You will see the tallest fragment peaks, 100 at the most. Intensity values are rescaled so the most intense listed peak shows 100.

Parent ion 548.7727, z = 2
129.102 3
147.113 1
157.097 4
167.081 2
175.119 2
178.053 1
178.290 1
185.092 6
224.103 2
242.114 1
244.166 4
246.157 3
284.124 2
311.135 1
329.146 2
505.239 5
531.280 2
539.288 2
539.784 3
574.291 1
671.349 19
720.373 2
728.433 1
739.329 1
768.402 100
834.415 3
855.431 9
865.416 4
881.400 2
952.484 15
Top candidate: GSPSPPQAEAR (confident)
Modified residues: none
Formula: C45H73N15O17
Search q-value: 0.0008
Precursor neutral mass: 1095.531 Da
Order taken from the database: G1-S2, Q7-E9
Peaks accounted for: {"y7": 768.402, "y6": 671.349, "y9": 952.484, "y8": 855.431, "int SP": 185.092, "b6-H2O": 505.239, "int SP-CO": 157.097, "y2": 246.157, "y1": 175.119, "b4": 329.146, "b3-H2O": 224.103, "int SP-H2O": 167.081, "y5": 574.291, "b4-H2O": 311.135, "b3": 242.114}

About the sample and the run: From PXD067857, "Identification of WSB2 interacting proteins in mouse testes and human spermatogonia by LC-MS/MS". The study covers Homo sapiens and Mus musculus. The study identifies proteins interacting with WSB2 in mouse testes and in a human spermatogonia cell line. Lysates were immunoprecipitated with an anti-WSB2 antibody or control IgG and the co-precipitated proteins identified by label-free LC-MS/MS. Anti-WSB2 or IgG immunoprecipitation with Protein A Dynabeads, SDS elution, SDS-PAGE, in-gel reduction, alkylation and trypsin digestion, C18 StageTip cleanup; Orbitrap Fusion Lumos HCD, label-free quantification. Sample details: material: spermatogonia cell line lysate; treatment: anti-WSB2 pull-down. Protein digestion was performed with trypsin. Mass spectrometer used: Orbitrap Fusion Lumos. The peak lists were processed by MaxQuant, which moves fragments of known charge to their 1+ m/z.